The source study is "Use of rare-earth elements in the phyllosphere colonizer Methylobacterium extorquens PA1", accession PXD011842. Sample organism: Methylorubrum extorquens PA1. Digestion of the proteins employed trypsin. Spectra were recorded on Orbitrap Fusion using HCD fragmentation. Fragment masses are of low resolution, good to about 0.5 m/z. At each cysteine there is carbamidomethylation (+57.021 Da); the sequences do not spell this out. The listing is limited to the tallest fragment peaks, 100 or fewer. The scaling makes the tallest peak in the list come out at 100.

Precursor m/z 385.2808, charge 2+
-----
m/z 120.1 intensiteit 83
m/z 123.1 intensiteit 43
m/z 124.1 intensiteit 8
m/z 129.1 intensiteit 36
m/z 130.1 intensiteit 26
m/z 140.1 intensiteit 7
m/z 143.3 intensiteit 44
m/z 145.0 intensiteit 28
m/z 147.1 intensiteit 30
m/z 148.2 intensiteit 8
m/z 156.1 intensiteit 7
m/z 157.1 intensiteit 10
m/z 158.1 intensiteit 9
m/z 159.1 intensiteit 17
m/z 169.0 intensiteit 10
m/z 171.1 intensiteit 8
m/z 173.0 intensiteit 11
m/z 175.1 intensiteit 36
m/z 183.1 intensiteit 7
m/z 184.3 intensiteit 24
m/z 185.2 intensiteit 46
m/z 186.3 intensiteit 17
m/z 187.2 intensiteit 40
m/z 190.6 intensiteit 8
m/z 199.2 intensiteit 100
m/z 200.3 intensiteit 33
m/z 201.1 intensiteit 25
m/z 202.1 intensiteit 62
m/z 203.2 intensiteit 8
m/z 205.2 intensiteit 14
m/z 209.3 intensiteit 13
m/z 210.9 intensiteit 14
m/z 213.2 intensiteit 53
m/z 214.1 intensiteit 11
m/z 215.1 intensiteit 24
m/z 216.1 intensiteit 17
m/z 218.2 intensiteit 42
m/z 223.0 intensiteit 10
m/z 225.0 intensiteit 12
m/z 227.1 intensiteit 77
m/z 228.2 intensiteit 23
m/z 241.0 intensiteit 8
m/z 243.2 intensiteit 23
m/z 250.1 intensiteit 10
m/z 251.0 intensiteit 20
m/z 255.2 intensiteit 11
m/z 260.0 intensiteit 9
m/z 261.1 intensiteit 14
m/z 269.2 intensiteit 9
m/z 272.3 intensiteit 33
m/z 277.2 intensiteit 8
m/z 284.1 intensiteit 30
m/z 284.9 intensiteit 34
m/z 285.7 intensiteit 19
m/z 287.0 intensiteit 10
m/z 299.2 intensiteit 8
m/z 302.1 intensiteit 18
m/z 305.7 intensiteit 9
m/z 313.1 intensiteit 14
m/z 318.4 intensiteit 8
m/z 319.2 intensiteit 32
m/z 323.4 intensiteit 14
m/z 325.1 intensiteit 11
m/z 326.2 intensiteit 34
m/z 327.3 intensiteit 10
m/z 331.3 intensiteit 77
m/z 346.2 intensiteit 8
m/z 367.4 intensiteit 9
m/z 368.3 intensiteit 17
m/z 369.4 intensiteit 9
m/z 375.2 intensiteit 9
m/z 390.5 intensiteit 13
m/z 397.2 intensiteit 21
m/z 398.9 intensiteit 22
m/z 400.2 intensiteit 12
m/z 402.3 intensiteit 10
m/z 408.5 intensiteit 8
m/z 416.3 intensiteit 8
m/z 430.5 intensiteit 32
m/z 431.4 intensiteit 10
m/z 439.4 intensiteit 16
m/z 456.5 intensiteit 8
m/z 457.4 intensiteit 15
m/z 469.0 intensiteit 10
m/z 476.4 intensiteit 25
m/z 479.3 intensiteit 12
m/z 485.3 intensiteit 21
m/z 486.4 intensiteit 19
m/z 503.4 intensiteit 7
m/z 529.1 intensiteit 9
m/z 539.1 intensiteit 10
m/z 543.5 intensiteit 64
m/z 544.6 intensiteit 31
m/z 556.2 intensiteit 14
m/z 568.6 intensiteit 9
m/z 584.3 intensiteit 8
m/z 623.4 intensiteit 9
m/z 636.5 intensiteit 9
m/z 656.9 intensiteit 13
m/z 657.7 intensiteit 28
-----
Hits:
1. LLLVLAK (likely, 80%)
2. ILLVIAK (unlikely, 15%)
Measured neutral mass: 768.547 Da
Ions assigned for the first candidate: 129.1 is y1-H2O | 147.1 is y1 | 199.2 is a2 | 218.2 is y2 | 227.1 is b2 | 272.3 is y5 2+ | 331.3 is y3 | 430.5 is y4 | 431.4 is y4 iso1 | 439.4 is b4 | 543.5 is y5 | 544.6 is y5 iso1 | 623.4 is b6